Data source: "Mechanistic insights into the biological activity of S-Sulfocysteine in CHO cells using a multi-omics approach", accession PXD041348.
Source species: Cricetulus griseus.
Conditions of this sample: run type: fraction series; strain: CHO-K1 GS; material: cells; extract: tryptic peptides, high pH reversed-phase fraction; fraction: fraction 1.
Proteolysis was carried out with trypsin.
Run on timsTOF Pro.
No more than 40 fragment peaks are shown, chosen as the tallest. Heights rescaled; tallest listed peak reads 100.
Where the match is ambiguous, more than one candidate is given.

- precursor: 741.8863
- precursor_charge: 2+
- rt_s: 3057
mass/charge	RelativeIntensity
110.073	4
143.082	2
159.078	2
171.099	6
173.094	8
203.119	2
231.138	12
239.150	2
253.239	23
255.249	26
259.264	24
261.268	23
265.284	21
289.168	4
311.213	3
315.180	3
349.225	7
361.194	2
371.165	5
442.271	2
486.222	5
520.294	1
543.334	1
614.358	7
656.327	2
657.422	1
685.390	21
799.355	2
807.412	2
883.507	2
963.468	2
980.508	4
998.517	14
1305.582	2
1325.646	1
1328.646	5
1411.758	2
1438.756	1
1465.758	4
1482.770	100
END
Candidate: [+304.2071]-SQSAEATSELR (confidence 60%); or another sequence or form (confidence 40%)
Peak annotations:
- 963.47: y9
- 807.41: b5
- 1482.77: precursor